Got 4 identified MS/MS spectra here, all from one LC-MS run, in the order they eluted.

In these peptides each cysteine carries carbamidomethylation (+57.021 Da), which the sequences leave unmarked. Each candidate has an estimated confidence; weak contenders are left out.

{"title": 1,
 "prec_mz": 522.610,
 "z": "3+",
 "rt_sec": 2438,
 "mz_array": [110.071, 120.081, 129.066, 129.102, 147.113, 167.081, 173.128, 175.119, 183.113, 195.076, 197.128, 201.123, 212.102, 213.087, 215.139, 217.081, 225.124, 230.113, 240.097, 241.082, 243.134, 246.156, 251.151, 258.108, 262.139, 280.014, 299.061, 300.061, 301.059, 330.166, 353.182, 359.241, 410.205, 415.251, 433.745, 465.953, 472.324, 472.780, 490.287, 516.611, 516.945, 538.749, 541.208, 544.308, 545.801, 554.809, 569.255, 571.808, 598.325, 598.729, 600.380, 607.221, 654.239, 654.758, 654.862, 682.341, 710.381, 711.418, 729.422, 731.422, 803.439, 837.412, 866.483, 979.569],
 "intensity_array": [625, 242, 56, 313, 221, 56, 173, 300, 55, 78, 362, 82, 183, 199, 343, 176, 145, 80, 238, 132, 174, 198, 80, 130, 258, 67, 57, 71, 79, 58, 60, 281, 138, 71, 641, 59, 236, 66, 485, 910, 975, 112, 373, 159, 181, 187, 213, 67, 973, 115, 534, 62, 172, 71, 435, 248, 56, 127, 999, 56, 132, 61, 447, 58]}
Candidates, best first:
#1 QELSELHEQLLAR | high, 90%
Organism: Homo sapiens
Precursor neutral mass: 1564.808 Da
Annotated peaks:
ion	m/z
y1+	175.12
y2+	246.16
y3+	359.24
y4+	472.32
y5+	600.38
y6+	729.42
y7+	866.48
y7++	433.75
y8+	979.57
y8++	490.29
y9++	554.81
y10++	598.33
y11++	654.86
b2+	258.11
b7+	837.41
y6-H2O+	711.42
y9-H2O++	545.80
y12-H2O++	710.38
b2-H2O+	240.10
b2-NH3+	241.08
b3-H2O+	353.18
b5-H2O+	569.26
b6-H2O+	682.34
b7-H2O++	410.21
b9-H2O++	538.75
a2+	230.11
prec-H2O+++	516.61
int(LS-CO)	173.13
int(LS-H2O)	183.11
int(LS)	201.12
int(EL-CO)	215.14
int(SE)	217.08
int(EL-H2O)	225.12
int(EL)	243.13
int(LH)	251.15
int(ELS)	330.17
imm. H	110.07
prec-H2O+++ iso1	516.95

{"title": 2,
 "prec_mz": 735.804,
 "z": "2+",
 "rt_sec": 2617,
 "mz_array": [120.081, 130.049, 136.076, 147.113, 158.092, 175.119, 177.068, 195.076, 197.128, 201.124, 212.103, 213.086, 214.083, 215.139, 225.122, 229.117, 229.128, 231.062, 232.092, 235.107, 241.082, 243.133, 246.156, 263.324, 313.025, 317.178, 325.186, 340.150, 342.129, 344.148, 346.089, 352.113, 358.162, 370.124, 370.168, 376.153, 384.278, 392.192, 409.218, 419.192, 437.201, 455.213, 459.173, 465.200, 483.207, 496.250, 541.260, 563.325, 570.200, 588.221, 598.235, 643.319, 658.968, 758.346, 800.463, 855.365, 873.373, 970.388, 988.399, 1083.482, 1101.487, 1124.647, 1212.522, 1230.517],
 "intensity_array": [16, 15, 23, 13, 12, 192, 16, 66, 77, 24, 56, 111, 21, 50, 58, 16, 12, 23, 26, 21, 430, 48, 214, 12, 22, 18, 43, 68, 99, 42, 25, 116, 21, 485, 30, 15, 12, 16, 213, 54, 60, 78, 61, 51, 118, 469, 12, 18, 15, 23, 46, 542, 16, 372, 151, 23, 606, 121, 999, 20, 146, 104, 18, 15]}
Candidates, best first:
#1 (pyro)-QEELDDDFSYAR | very high, 99%
Organism: Homo sapiens
Precursor neutral mass: 1469.593 Da
Annotated peaks:
ion	m/z
y1+	175.12
y2+	246.16
y3+	409.22
y4+	496.25
y5+	643.32
y6+	758.35
y7+	873.37
y8+	988.40
y9+	1101.49
y10+	1230.52
b2+	241.08
b3+	370.12
b4+	483.21
b5+	598.24
y1-NH3+	158.09
y2-NH3+	229.13
y3-NH3+	392.19
y7-H2O+	855.37
y8-H2O+	970.39
y9-H2O+	1083.48
y10-H2O+	1212.52
b3-H2O+	352.11
b4-H2O+	465.20
a2+	213.09
a3+	342.13
a4+	455.21
int(LD-CO)	201.12
int(EL-CO)	215.14
int(EL-H2O)	225.12
int(LD)	229.12
int(DD)	231.06
int(FS)	235.11
int(EL)	243.13
int(ELD-H2O)	340.15
int(LDD)	344.15
int(DDD)	346.09
int(ELD)	358.16
int(LDDD)	459.17
imm. F	120.08
imm. Y	136.08

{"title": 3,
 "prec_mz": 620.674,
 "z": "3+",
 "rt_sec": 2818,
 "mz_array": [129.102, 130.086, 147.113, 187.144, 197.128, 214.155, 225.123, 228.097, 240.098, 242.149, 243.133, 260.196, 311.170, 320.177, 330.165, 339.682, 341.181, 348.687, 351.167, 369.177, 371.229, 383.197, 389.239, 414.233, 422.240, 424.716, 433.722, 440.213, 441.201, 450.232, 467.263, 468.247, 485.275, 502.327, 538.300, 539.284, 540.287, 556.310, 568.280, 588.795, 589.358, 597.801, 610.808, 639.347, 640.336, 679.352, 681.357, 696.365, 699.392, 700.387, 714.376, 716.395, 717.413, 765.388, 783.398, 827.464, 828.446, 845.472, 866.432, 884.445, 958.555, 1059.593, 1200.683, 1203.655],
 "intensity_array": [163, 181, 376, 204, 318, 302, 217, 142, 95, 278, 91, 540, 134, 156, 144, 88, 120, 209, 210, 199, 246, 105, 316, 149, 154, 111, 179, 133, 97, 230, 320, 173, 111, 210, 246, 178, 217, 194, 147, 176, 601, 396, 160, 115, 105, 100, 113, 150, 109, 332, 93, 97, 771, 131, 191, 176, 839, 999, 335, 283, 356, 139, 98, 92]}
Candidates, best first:
#1 QLGSVATGSTLQQSLELK | very high, 99%
Organism: Homo sapiens
Precursor neutral mass: 1859.000 Da
Annotated peaks:
ion	m/z
y1+	147.11
y2+	260.20
y3+	389.24
y4+	502.33
y5+	589.36
y6+	717.41
y7+	845.47
y8+	958.56
y9+	1059.59
y11+	1203.66
b2+	242.15
b5+	485.28
b6+	556.31
b8+	714.38
y1-H2O+	129.10
y1-NH3+	130.09
y3-H2O+	371.23
y6-NH3+	700.39
y7-H2O+	827.46
y7-NH3+	828.45
y7-H2O++	414.23
b2-NH3+	225.12
b4-NH3+	369.18
b5-H2O+	467.26
b5-NH3+	468.25
b6-H2O+	538.30
b6-NH3+	539.28
b7-H2O+	639.35
b7-NH3+	640.34
b8-H2O+	696.37
b9-H2O+	783.40
b10-H2O+	884.45
a2+	214.16
int(LE)	243.13
int(SLE)	330.17

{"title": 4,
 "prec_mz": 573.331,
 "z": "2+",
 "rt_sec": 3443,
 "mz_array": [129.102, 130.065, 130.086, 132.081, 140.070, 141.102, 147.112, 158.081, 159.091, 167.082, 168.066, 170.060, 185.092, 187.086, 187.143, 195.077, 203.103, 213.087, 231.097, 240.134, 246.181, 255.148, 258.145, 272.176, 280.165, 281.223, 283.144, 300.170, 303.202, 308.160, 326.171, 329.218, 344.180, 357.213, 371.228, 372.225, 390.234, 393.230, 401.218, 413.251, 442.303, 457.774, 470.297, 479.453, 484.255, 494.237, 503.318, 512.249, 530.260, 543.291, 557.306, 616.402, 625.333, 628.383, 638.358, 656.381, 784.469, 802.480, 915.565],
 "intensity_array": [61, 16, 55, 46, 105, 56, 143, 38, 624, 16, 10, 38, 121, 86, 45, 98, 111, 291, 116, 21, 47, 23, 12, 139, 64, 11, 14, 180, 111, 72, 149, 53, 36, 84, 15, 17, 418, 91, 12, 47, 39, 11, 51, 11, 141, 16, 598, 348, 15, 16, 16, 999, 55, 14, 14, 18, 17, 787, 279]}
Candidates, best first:
#1 ETLWLLSGVK | very high, 99%
Organism: Homo sapiens
Precursor neutral mass: 1144.647 Da
Annotated peaks:
ion	m/z
y1+	147.11
y2+	246.18
y3+	303.20
y4+	390.23
y5+	503.32
y6+	616.40
y7+	802.48
y8+	915.57
b2+	231.10
b3+	344.18
b4+	530.26
y1-H2O+	129.10
y1-NH3+	130.09
y4-H2O+	372.23
y7-H2O+	784.47
y7-NH3++	393.23
b2-H2O+	213.09
b3-H2O+	326.17
b4-H2O+	512.25
b5-H2O+	625.33
a2+	203.10
int(LSG-H2O)	240.13
int(LSG)	258.15
int(LW-CO)	272.18
int(LW)	300.17
int(LSGV)	357.21
int(LLSG)	371.23
int(TLW)	401.22
int(LWL)	413.25
imm. W	159.09

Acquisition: The biological material was derived from Homo sapiens. The digest was prepared with trypsin. Fragmentation type: HCD.